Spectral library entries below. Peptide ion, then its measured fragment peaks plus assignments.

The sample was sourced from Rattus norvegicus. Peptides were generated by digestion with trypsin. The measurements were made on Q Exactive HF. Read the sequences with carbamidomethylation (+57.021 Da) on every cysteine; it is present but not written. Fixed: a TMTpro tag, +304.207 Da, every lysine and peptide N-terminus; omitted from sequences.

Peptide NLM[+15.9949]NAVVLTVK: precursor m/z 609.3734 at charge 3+
110.071	46	?
120.081	13	?
136.076	12	?
155.082	4	?
158.092	5	int(NA-CO)
159.092	5	?
173.128	4	?
175.119	9	?
185.165	4	?
186.087	3	int(NA)
215.139	3	int(LT)
230.170	9	?
232.177	3	?
233.180	5	?
262.086	4	int(M[+15.9949]N)
276.167	3	?
296.197	3	?
305.215	12	whole tag
323.225	11	?
348.257	4	?
374.703	5	?
388.289	3	?
388.700	3	?
390.303	3	?
418.299	14	?
419.258	10	b(1)
432.230	3	?
440.283	10	?
450.317	4	?
451.320	62	y(1)
482.267	4	?
489.337	5	?
504.348	3	a(2)
518.294	5	?
519.347	5	?
522.359	3	?
532.342	30	b(2)
550.389	26	y(2)
555.358	7	?
583.307	4	?
587.384	4	?
651.437	35	y(3)
679.377	59	b(3)
696.391	3	?
729.422	20	b(4)-CH4SO
746.512	3	y(4)-H2O
764.520	20	y(4)
793.420	66	b(4)
800.458	14	b(5)-CH4SO
814.442	4	?
836.459	4	a(5)
849.391	4	?
863.589	14	y(5)
864.457	100	b(5)
899.528	7	b(6)-CH4SO
918.504	6	?
963.526	21	b(6)
1056.600	18	?
1059.609	11	?
1062.595	6	b(7)
1214.729	33	?
1327.812	6	?
1359.633	4	?
1398.857	9	?
Assignment confidence: high

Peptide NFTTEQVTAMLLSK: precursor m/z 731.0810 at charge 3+
120.081	3	immonium F
173.092	4	int(TA)
183.113	7	int(VT-H2O)
201.123	3	int(VT)
213.087	4	int(TE-H2O)
217.137	5	int(ML-CO)
230.170	5	?
231.098	7	int(TE)
233.180	4	?
240.098	9	int(EQ-H2O)
245.132	3	int(ML)
254.150	3	?
258.108	11	int(EQ)
293.160	5	?
294.145	5	?
304.133	4	int(TAM)
305.215	6	whole tag
311.171	17	?
359.156	10	int(TEQ)
419.257	10	b(1)
422.204	3	?
423.187	5	?
439.737	3	?
451.320	50	y(1)
520.341	3	y(2)-H2O
538.352	100	y(2)
566.326	18	b(2)
595.313	3	?
633.425	3	y(3)-H2O
648.841	3	?
649.365	11	b(3)-H2O
651.436	64	y(3)
667.373	57	b(3)
706.383	3	?
724.394	3	?
750.411	47	b(4)-H2O
764.520	27	y(4)
768.421	61	b(4)
861.443	7	?
869.468	5	a(5)
879.454	49	b(5)-H2O
895.560	14	y(5)
897.463	94	b(5)
914.490	13	?
966.597	6	y(6)
989.501	12	?
997.527	4	a(6)
1007.510	15	b(6)-H2O
1025.522	94	b(6)
1067.644	6	y(7)
1096.598	3	a(7)
1106.579	5	b(7)-H2O
1108.558	2	?
1124.591	39	b(7)
1154.579	4	?
1172.594	3	?
1190.604	6	?
1207.627	54	b(8)-H2O
1225.638	28	b(8)
1250.670	4	?
1260.647	2	?
1278.665	27	b(9)-H2O
1296.677	6	b(9)
1427.718	2	b(10)
Assignment confidence: high

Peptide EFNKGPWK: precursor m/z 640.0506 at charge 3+
110.071	19	?
120.081	6	immonium F
136.076	5	?
159.092	11	immonium W
175.119	4	?
230.170	12	?
232.140	4	?
232.177	5	?
233.180	8	?
305.215	14	whole tag
323.225	18	?
348.257	5	?
388.289	6	?
404.283	3	?
406.262	2	a(1)
434.256	8	b(1)
440.283	2	?
442.273	4	?
451.320	22	y(1)
522.358	3	?
581.324	2	b(2)
583.377	5	?
589.343	3	?
631.338	3	?
637.401	2	y(2)
642.293	2	?
712.394	3	?
734.455	10	y(3)
771.336	2	?
776.411	5	?
791.474	16	y(4)
934.492	3	?
962.489	3	?
967.539	11	?
1024.561	11	?
1063.639	5	?
1118.658	7	?
1122.675	4	?
1127.669	4	b(4)
1175.667	5	?
1178.681	4	?
1184.693	5	b(5)
1251.795	2	?
1279.688	3	?
1308.691	6	?
1327.744	2	?
1389.732	4	?
1439.827	3	?
1526.833	3	?
1531.852	5	?
1579.847	6	?
1584.861	7	?
1597.868	37	?
1601.886	20	?
1604.891	19	?
1613.928	4	?
1626.867	3	?
1629.868	3	?
1686.969	7	?
1740.984	8	?
1743.990	5	?
1758.004	100	?
1787.000	3	?
1918.142	31	p
Assignment confidence: high